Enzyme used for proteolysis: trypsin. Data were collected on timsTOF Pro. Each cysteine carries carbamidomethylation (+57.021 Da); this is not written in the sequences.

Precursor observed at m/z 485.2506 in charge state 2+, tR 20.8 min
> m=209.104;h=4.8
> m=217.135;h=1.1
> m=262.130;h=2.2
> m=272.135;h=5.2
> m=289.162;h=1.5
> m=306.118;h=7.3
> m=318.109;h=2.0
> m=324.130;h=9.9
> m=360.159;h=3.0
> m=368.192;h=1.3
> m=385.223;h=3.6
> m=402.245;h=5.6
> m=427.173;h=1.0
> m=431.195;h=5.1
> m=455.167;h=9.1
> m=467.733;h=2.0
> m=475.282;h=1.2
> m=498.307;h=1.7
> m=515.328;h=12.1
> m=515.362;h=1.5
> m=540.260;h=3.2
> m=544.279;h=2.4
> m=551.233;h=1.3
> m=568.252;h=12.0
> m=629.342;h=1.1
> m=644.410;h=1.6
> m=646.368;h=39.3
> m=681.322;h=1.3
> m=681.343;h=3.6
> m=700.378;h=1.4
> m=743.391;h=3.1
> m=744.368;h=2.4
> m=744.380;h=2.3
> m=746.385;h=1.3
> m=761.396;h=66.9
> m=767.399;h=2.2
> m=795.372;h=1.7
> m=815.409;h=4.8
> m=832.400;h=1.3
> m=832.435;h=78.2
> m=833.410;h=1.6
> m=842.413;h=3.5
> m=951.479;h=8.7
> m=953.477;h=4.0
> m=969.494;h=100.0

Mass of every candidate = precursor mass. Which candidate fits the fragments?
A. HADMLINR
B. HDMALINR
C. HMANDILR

A fits best. The matched b and y ions number 12 for A, 8 for B and 2 for C.

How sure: 99%
Peak assignments:
209.104,b2
272.135,y2-NH3
289.162,y2
306.118,b3-H2O
318.109,ADM internal
324.130,b3
360.159,DML internal
385.223,y3-NH3
402.245,y3
427.173,a4
431.195,ADML internal
455.167,b4
498.307,y4-NH3
515.328,y4
540.260,a5
568.252,b5
629.342,y5-NH3
646.368,y5
681.343,b6
743.391,y6-H2O
744.368,y6-NH3
761.396,y6
795.372,b7
815.409,y7-NH3
832.435,y7
969.494,precursor